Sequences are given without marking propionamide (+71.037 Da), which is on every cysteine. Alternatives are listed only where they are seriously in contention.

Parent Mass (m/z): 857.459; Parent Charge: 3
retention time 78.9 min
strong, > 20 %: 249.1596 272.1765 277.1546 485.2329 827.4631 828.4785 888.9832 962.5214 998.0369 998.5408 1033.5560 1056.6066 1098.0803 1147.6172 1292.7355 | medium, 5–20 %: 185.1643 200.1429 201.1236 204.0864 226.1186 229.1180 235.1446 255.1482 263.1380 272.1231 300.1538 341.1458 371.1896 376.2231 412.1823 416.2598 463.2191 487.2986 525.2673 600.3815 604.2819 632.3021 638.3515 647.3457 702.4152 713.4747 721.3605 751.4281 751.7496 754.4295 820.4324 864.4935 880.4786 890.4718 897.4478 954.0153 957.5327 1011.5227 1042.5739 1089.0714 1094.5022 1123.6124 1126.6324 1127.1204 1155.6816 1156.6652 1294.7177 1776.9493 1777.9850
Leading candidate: LYVEAAFPGDSKHVVEDLIAQIR
Reliability: 0.99
Competing matches: -
Elemental formula: C117H184N30O35 | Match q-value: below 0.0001 | Protein match: Neprilysin (MME, E1BPL8) | Organism: Bos taurus | Observed mass: 2569.355 Da | Residues whose order the peaks leave open: L1-Y2, P8-D10, S11-K12, Q21-R23
Fragment matches: 201.1236 int VE-CO, 229.1180 int VE, 235.1446 int YV-CO, 249.1596 a2, 263.1380 int YV, 272.1231 int EAA, 277.1546 b2, 300.1538 int VEA, 371.1896 int VEAA, 376.2231 b3, 416.2598 y3, 463.2191 int YVEA, 485.2329 int PGDSK, 487.2986 y4, 600.3815 y5, 638.3515 y11-NH3²⁺, 647.3457 b6, 702.4152 y12-NH3²⁺, 713.4747 y6, 754.4295 y13²⁺, 828.4785 y7, 880.4786 y16-NH3²⁺, 888.9832 y16²⁺, 954.0153 y17-NH3²⁺, 957.5327 y8, 962.5214 y17²⁺, 998.0369 y18²⁺, 998.5408 y18²⁺ iso1, 1033.5560 y19²⁺, 1056.6066 y9, 1089.0714 y20-H2O²⁺, 1098.0803 y20²⁺, 1147.6172 y21²⁺, 1155.6816 y10, 1292.7355 y11, 1776.9493 y16

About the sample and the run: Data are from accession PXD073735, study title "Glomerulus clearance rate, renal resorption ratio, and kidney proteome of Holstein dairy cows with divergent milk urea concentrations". The sample was obtained from Bos taurus. Proteins were subjected to digestion with trypsin. Spectrometer: Q Exactive HF.